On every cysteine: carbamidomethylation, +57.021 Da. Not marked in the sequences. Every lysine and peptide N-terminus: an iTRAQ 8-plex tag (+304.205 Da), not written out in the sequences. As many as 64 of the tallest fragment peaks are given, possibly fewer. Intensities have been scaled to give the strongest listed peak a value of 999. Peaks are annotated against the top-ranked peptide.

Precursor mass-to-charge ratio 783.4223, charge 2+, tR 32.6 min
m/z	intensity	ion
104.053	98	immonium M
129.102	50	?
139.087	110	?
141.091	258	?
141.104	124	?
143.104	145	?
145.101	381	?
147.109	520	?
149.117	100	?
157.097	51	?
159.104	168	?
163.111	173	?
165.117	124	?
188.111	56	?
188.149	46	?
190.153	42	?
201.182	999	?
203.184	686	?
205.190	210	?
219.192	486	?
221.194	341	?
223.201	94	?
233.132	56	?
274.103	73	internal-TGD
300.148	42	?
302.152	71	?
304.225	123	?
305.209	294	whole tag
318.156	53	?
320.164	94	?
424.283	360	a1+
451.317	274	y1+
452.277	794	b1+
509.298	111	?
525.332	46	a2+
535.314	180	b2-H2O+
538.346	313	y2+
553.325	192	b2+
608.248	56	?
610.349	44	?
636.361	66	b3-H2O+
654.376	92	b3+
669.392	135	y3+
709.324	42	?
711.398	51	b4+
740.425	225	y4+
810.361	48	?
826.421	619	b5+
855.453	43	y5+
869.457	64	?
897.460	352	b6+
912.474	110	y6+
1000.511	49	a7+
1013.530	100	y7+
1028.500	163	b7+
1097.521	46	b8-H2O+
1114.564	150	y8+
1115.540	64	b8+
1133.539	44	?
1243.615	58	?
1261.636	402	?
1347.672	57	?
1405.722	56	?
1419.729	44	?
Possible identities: {"FTTGDAMSK": "99%"}
Molecular formula: C54[13C]14H112N16[15N]2O21S
Calculated mass: 1564.8381 Da
Backbone bonds with an ion: 8 of 8
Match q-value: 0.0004
Precursor neutral mass: 1564.830 Da

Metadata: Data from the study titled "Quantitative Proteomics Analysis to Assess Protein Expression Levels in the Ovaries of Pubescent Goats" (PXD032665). This one is from Capra hircus. The sample: strain: Anhui white goat; material: ovary; itraq mix: prepubertal and pubertal ovaries. Digestion protease: trypsin. Which instrument? Q Exactive HF.